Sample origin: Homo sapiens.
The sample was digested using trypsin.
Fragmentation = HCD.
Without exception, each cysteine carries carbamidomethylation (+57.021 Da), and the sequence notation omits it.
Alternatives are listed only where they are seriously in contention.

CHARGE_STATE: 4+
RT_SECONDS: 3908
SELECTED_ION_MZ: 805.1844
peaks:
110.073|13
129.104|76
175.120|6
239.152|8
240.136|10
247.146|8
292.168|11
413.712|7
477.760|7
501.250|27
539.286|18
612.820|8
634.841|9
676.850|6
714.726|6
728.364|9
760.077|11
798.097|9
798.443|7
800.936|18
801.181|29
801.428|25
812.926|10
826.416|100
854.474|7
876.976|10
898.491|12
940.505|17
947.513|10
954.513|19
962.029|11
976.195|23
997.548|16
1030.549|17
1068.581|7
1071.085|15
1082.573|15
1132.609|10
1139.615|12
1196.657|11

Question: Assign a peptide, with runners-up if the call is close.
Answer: KYSFMAVIHFAGLKAVGESVQKPLDYYR - confident, 99%

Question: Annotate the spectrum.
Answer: y1 (175.120); y3 (501.250); y6 (826.416); y6^2 (413.712); y7 (954.513); y7^2 (477.760); y8 (1082.573); y10^2 (634.841); y14^2 (812.926); y15^2 (876.976); y17^2 (962.029); y18^2 (997.548); y19^2 (1071.085); y20^2 (1139.615); y20^3 (760.077); y23^3 (854.474); y26^3 (976.195); y27^3 (1030.549); b2 (292.168); b8 (940.505); b9^2 (539.286); b10^2 (612.820); b12^2 (676.850); b20^2 (1068.581); b21^2 (1132.609); b22^2 (1196.657); immonium H (110.073)